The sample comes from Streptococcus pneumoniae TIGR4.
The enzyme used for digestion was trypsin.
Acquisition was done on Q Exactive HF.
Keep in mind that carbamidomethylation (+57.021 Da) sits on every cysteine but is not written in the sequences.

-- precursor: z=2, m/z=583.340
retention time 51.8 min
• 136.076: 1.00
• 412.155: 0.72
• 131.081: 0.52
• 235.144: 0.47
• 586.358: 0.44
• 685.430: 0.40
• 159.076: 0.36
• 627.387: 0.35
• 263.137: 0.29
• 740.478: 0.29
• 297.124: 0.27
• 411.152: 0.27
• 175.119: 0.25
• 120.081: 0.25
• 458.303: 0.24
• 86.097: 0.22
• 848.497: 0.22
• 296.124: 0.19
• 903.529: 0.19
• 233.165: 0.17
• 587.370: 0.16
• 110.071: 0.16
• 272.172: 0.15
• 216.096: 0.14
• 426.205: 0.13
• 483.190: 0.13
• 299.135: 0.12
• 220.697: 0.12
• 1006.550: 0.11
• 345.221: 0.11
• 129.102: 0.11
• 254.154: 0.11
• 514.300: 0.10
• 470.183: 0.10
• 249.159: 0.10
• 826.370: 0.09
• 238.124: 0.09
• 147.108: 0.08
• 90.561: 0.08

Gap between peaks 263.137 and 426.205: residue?
That is a gap of 163.068, so it matches tyrosine (Y) (residue mass 163.063).

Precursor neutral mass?
1164.665 Da, where the mass equals 2 times (m/z − 1.00728).

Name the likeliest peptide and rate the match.
1. VYYLLNKPR - secure, 99%

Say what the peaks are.
86.097 -> immonium L/I, 136.076 -> immonium Y, 175.119 -> y1+, 235.144 -> a2+, 263.137 -> b2+, 272.172 -> y2+, 426.205 -> b3+, 514.300 -> y4+, 627.387 -> y5+, 740.478 -> y6+, 903.529 -> y7+

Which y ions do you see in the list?
y1, y2, y4, y5, y6 and y7.

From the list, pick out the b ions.
b2 and b3.

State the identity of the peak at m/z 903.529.
m/z 903.529 = y7+; the last 7 residues (YLLNKPR), charge 1+.

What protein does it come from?
Pseudouridine synthase (rluB, A0A0H2URG9), residues 60 to 68.